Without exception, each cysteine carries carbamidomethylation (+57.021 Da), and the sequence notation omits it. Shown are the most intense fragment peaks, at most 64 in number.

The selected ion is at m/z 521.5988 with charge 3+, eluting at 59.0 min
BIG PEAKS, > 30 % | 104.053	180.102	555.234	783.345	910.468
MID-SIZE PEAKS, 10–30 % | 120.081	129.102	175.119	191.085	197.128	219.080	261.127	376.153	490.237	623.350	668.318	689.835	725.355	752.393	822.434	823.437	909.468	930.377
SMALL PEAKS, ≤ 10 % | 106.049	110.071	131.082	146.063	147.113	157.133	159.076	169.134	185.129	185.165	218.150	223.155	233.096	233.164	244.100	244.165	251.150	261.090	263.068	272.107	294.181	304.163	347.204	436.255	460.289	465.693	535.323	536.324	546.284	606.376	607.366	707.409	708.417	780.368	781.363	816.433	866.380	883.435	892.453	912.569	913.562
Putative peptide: IATSRDEMILEER 90%
Elemental formula: C64H111N19O24S
Mass error: -1.6 ppm
Intensity explained: 15%
Cleavages seen: 5 of 12
Fragment matches: imm. M = 104.053; a(2) = 157.133; y(1) = 175.119; b(2) = 185.129; y(2) = 304.163; y(4) = 546.284; y(11)(2+) = 689.835; y(12)(2+) = 725.355
Likely co-fragmented peptide: MSDTAVAFAK [z=2] - y(1) = 147.113; y(2) = 218.150; b(2) = 219.080; y(4) = 436.255; y(5) = 535.323; y(7) = 707.409; y(8) = 822.434; y(9) = 909.468

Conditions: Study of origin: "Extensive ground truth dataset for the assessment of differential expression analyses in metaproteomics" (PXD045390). Digestion of the proteins employed trypsin. Instrument: Orbitrap Exploris 480 (fragmentation by HCD).